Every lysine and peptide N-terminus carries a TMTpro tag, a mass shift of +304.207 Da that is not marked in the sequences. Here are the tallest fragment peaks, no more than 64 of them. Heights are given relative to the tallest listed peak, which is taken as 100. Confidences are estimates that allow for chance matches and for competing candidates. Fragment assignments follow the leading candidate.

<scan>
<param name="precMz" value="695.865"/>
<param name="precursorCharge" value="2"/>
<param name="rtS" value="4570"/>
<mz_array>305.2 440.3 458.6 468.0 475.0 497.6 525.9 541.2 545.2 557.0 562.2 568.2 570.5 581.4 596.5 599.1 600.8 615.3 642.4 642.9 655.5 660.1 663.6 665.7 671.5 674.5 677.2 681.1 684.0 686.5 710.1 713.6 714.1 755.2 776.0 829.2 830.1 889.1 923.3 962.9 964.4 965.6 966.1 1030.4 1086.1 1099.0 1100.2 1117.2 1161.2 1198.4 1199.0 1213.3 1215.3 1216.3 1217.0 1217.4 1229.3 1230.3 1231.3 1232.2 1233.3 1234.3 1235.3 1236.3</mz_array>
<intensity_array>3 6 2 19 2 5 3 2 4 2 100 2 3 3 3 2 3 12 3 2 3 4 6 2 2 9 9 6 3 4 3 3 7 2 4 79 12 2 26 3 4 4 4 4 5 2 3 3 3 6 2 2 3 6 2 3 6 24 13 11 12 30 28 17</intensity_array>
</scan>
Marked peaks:
468.0 → b_1
475.0 → y_4
545.2 → y_5-NH3
562.2 → y_5
615.3 → b_2
660.1 → y_6-NH3
677.2 → y_6
714.1 → b_3
829.2 → b_4
830.1 → b_4 13C
923.3 → y_8
1030.4 → b_6
1198.4 → b_8-H2O
Potential peptides:
- YFVDSNSVR, confident, 99%
Modifications: only the fixed ones; Theoretical neutral mass: 1389.7213 Da; Explained intensity: 50%; Neutral mass: 1389.715 Da; Peptide ends: one end was not made by the enzyme; Order taken from the database: S7-R9

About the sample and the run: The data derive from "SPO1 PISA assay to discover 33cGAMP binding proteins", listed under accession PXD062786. The sample is from Bacillus phage SPO1. Sample conditions: material: phage-infected cell lysate; extract: soluble protein after heat treatment (PISA); multiplexed conditions: buffer control, 3′3′-cGAMP 200 µM, 3′3′-cGG 200 µM; heat gradient 48–58 °C. Cleaved with trypsin. Instrument: Orbitrap Eclipse; fragmentation: CID. Expect fragment mass errors of up to 0.5 m/z.